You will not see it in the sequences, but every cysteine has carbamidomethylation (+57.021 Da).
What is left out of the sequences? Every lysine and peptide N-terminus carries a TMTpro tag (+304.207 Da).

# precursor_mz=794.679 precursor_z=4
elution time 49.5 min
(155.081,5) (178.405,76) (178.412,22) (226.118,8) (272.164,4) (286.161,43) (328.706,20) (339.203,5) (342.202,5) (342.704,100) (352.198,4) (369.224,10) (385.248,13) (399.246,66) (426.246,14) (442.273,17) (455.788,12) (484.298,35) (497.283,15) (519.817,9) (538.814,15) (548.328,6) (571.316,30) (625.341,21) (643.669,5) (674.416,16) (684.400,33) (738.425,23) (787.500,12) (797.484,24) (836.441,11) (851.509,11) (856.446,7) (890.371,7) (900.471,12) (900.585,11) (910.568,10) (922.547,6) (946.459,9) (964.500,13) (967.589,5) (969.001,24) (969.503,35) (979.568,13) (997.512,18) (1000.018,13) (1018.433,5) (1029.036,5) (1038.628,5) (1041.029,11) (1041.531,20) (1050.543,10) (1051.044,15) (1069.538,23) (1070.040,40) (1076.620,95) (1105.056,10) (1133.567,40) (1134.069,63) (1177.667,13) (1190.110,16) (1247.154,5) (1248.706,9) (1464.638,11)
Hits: not identified
Precursor neutral mass: 3174.687 Da

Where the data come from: Origin (species): Homo sapiens. Peptides were generated by digestion with trypsin. Mass spectrometer Orbitrap Fusion Lumos, fragmentation HCD.